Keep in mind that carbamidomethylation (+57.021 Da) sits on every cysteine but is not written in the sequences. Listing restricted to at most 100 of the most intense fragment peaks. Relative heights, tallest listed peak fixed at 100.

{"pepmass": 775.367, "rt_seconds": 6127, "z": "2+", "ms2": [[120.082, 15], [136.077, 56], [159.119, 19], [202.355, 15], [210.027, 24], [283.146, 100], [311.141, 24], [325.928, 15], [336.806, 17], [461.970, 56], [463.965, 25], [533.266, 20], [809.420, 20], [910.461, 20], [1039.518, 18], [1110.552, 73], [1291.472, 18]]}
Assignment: YFEAETYITQER (highly likely)
Modified residues: none; Molecular formula: C70H100N16O24; Calculated mass: 1548.7096 Da; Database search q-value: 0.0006
Ion assignments:
| m/z | ion |
|---|---|
| 120.082 | F immonium |
| 136.077 | Y immonium |
| 283.146 | a2 |
| 311.141 | b2 |
| 533.266 | y4 |
| 809.420 | y6 |
| 910.461 | y7 |
| 1039.518 | y8 |
| 1110.552 | y9 |

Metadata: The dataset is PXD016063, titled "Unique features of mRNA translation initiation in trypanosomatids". The study's record names Leishmania tarentolae and Trypanosoma cruzi strain CL Brener. Enzyme: trypsin. Instrument: Q Exactive.